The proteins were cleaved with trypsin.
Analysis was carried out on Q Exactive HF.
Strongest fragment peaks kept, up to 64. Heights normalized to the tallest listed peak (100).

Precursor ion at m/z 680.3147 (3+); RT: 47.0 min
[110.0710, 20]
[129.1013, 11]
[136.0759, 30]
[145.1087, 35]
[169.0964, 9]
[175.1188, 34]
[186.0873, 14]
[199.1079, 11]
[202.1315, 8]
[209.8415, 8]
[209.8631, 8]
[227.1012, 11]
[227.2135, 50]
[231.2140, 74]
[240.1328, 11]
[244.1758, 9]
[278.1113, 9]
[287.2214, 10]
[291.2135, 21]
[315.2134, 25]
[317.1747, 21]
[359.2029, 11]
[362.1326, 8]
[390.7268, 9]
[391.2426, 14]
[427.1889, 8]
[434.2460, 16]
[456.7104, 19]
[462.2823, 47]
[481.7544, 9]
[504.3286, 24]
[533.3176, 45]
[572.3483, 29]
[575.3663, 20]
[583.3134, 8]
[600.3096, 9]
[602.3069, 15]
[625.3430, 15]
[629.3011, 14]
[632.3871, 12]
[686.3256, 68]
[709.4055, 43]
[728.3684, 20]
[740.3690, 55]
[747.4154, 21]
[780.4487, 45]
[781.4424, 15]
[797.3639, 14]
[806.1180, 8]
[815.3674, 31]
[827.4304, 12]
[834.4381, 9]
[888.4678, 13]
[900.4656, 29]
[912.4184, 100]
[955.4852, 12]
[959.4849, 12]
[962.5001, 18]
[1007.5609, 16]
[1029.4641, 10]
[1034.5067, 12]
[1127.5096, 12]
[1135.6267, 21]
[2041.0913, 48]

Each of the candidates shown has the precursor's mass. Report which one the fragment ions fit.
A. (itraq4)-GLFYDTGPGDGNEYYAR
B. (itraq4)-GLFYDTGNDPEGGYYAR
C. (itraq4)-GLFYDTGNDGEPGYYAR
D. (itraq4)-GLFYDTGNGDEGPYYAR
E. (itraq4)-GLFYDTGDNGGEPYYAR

The answer is B, (itraq4)-GLFYDTGNDPEGGYYAR.

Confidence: 0.99
Peak labels: immonium Y (136.0759) | cleaved tag (145.1087) | y1 (175.1188) | b1 (202.1315) | int GGY (278.1113) | a2 (287.2214) | b2 (315.2134) | y8^2+ (456.7104) | b3 (462.2823) | b4 (625.3430) | y5 (629.3011) | y6 (686.3256) | b5 (740.3690) | y7-H2O (797.3639) | y7 (815.3674) | y8 (912.4184) | b9 (1127.5096)
Another precursor seems to contribute: (itraq4)-VFLAGDSAGANIAHNVALR (3+, m/z 680.71): b2 (391.2426) | b3 (504.3286) | y5 (572.3483) | b4 (575.3663) | b5 (632.3871) | y6 (709.4055) | b6 (747.4154) | y7 (780.4487) | b9 (962.5001) | y11 (1135.6267)